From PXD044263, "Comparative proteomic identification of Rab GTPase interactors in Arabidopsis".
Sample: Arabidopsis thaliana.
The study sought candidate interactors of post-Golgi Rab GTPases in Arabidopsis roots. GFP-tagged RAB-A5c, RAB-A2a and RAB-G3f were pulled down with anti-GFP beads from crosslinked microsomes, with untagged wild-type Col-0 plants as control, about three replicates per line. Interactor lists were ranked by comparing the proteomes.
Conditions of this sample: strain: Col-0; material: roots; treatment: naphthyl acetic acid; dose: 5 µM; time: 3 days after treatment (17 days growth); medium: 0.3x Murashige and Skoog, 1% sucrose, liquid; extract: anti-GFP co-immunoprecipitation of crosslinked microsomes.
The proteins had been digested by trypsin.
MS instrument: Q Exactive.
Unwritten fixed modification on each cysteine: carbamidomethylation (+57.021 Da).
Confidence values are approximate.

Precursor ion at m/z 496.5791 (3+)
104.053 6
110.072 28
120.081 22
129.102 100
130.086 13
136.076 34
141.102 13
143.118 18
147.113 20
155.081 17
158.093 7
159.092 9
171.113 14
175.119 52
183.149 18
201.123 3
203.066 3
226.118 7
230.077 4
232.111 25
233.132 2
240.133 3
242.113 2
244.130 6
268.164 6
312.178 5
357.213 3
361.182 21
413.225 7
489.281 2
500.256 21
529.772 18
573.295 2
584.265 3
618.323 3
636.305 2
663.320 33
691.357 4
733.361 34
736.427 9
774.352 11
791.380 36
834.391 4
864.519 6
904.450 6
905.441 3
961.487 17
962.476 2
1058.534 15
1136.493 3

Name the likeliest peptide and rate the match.
LGGDSPGIQYSTHR
Conf.: 99%
Also possible: none in contention

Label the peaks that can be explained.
[(175.119, "y1"), (312.178, "y2"), (413.225, "y3"), (500.256, "y4"), (663.320, "y5"), (791.380, "y6"), (961.487, "y8"), (1058.534, "y9"), (529.772, "y9²⁺"), (573.295, "y10²⁺"), (171.113, "b2"), (584.265, "b7"), (158.093, "y1-NH3"), (774.352, "y6-NH3"), (143.118, "a2"), (155.081, "internal PG"), (203.066, "internal DS"), (230.077, "internal GGD"), (242.113, "internal SPG"), (268.164, "internal PGI"), (110.072, "immonium H"), (136.076, "immonium Y")]

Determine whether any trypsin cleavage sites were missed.
The peptide contains none.

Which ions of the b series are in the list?
b2 and b7.

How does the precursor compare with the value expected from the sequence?
The error is -0.7 ppm, given a calculated m/z of 496.5794.

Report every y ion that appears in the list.
y1, y2, y3, y4, y5, y6, y8, y9 and y10.